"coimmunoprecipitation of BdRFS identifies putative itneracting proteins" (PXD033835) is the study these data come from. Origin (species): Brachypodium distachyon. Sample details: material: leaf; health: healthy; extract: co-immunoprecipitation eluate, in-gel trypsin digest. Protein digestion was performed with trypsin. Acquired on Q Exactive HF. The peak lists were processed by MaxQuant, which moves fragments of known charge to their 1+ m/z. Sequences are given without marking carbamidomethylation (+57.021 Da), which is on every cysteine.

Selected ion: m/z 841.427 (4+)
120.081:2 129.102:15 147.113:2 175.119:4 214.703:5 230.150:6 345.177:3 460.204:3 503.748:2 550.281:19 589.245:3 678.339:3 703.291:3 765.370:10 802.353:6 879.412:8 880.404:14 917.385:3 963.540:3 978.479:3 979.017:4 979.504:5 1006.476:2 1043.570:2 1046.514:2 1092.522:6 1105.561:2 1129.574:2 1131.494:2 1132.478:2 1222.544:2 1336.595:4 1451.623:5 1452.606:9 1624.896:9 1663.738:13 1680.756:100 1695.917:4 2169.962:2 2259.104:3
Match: KKYGQDATNVGDEGGFAPNIQENKEGLELLK [60%]
Precursor neutral mass: 3361.679 Da
What each peak is: [(147.113, "y_1"), (1624.896, "y_14"), (1695.917, "y_15"), (979.017, "y_18 2+"), (1129.574, "y_21 2+"), (129.102, "b_2 2+"), (1006.476, "b_9"), (503.748, "b_9 2+"), (1105.561, "b_10"), (120.081, "imm(F)")]